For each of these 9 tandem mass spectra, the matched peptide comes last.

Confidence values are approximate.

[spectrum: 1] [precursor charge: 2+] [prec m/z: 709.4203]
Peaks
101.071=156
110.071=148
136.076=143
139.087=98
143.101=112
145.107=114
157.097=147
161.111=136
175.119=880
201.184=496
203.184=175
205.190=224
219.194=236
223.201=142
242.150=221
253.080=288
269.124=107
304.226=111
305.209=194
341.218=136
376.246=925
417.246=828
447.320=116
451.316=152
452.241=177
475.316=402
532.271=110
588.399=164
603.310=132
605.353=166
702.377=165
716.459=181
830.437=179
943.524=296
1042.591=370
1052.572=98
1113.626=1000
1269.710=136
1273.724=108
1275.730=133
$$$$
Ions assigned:
175.12  y1
417.25  y3
532.27  y4
603.31  y5
702.38  y6
830.44  y7
943.52  y8
1042.59  y9
376.25  b1
475.32  b2
588.40  b3
716.46  b4
447.32  a2
242.15  int. LQ
341.22  int. VLQ
101.07  immonium Q
Leading candidate: (+304.21)-AVLQVADLER
Conf.: 99%

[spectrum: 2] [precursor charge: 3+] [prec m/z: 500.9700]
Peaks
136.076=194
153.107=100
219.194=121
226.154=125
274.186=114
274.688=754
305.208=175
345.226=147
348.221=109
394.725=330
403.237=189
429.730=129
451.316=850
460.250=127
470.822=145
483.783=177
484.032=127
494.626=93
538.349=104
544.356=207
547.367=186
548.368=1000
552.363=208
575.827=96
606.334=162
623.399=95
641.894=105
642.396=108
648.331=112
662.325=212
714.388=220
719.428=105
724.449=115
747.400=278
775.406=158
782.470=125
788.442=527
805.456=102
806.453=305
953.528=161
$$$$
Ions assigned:
451.32  y1
548.37  y2
274.69  y2²⁺
348.22  y3²⁺
782.47  y4
606.33  b3
719.43  b4
806.45  b5
953.53  b6
788.44  b5-H2O
Leading candidate: (+304.21)-AETLSFPK(+304.21)
Conf.: 98%

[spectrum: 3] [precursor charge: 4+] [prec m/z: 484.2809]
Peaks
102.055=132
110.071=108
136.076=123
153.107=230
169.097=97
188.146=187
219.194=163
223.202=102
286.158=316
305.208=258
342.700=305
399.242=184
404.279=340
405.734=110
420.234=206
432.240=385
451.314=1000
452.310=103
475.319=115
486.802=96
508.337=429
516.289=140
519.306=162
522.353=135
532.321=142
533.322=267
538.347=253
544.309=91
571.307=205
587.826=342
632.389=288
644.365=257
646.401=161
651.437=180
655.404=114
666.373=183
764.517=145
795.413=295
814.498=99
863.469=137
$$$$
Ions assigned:
451.31  y1
522.35  y2
863.47  y5
432.24  y5²⁺
516.29  y7²⁺
404.28  b1
632.39  b3
814.50  b5-H2O
102.06  immonium E
Leading candidate: (+304.21)-VLDLSAPAPDEAK(+304.21)
Conf.: 98%

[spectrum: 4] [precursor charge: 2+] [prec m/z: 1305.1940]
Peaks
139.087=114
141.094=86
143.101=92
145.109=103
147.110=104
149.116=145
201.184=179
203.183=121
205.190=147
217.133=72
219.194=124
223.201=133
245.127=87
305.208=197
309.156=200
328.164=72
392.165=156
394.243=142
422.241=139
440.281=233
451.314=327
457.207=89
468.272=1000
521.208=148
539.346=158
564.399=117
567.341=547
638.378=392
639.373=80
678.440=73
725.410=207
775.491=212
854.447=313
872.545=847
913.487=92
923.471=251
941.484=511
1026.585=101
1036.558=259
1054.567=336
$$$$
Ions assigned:
451.31  y1
564.40  y2
678.44  y3
775.49  y4
872.55  y5
468.27  b1
567.34  b2
638.38  b3
725.41  b4
854.45  b5
941.48  b6
1054.57  b7
923.47  b6-H2O
1036.56  b7-H2O
440.28  a1
539.35  a2
913.49  a6
217.13  int. PF-CO
245.13  int. PF
309.16  int. PPN
305.21  cleaved tag
Leading candidate: (+304.21)-YVASESLPFM(+15.99)EYPPNLK(+304.21)
Conf.: 99%

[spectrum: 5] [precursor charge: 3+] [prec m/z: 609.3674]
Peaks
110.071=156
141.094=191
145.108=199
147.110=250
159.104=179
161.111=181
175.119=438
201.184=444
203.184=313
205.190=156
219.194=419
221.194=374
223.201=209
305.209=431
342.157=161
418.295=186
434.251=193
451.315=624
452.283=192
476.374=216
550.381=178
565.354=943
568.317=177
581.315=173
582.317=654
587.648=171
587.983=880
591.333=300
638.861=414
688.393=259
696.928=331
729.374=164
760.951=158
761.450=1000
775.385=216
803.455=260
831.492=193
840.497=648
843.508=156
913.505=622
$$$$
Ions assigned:
451.32  y1
550.38  y2
696.93  y9²⁺
434.25  b1
582.32  b7²⁺
638.86  b8²⁺
688.39  b9²⁺
305.21  cleaved tag
Leading candidate: (+304.21)-ELRAPYELVK(+304.21)
Conf.: 90%

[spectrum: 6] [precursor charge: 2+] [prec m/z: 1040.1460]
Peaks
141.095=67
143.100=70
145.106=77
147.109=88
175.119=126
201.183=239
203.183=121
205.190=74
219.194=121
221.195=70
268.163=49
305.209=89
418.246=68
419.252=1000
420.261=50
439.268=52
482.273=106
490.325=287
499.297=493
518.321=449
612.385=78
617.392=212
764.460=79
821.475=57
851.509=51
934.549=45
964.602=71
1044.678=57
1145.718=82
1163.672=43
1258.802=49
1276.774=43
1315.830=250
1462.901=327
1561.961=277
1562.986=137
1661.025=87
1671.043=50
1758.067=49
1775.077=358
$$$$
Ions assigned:
175.12  y1
499.30  y5
612.39  y6
1044.68  y7
1145.72  y8
1258.80  y9
1315.83  y10
1462.90  y11
1561.96  y12
1661.03  y13
419.25  b1
518.32  b2
617.39  b3
764.46  b4
821.48  b5
934.55  b6
482.27  y5-NH3
1562.99  b9-H2O
490.33  a2
268.16  int. IPG
305.21  cleaved tag
Leading candidate: (+304.21)-NVVFGLTK(+304.21)IPGIGR
Conf.: 99%

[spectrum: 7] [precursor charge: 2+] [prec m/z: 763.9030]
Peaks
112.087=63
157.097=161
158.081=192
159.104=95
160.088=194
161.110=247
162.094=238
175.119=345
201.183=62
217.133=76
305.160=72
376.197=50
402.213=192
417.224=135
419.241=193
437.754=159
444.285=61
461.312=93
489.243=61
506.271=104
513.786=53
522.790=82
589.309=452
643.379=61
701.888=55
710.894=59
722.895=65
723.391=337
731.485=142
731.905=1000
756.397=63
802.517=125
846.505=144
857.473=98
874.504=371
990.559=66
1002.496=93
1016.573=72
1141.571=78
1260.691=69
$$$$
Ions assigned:
175.12  y1
419.24  y3
506.27  y4
461.31  b1
874.50  b5
437.75  b5²⁺
305.16  y2-NH3
402.21  y3-NH3
489.24  y4-NH3
589.31  y5-CH4SO
1002.50  y9-CH4SO
643.38  b3-NH3
857.47  b5-NH3
846.51  a5
731.91  precursor-CH4SO²⁺
112.09  immonium R-NH3
Leading candidate: (+304.21)-RQAVDM(+15.99)SPFR
Conf.: 99%

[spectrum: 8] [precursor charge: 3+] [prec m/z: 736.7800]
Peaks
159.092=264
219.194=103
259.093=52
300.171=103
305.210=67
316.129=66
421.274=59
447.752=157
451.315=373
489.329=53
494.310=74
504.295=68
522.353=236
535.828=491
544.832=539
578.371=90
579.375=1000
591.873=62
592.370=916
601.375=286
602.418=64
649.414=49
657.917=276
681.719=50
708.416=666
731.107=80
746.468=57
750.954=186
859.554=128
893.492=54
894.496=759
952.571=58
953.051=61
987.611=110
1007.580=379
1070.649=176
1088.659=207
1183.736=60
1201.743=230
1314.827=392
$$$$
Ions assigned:
451.32  y1
522.35  y2
579.38  y3
708.42  y4
894.50  y5
447.75  y5²⁺
1007.58  y6
504.30  y6²⁺
489.33  b2
602.42  b3
746.47  b5
859.55  b6
987.61  b7
1088.66  b8
1201.74  b9
1314.83  b10
1070.65  b8-H2O
1183.74  b9-H2O
731.11  precursor-NH3³⁺
300.17  int. LW
316.13  int. WE
159.09  immonium W
305.21  cleaved tag
Leading candidate: (+304.21)-ALLGSLQTILWEGAK(+304.21)
Conf.: 99%

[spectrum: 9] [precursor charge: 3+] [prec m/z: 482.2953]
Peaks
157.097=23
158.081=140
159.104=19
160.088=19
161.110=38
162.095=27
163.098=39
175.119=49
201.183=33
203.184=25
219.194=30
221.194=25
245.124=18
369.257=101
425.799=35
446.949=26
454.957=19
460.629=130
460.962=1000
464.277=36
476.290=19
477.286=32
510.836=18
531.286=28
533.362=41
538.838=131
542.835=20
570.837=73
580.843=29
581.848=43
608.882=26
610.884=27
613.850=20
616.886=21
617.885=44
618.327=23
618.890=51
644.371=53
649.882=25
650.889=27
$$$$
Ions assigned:
175.12  y1
369.26  b1²⁺
425.80  b2²⁺
542.84  b4²⁺
245.12  y2-NH3
531.29  y5-CH4SO
644.37  y6-CH4SO
460.96  precursor-CH4SO³⁺
476.29  precursor-H2O³⁺
Leading candidate: (+304.21)-K(+304.21)ISM(+15.99)VSR
Conf.: 90%

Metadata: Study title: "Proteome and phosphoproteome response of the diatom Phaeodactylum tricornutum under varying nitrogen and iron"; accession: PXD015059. organism=Phaeodactylum tricornutum. The proteins were cleaved with trypsin. Acquired on LTQ Orbitrap Velos.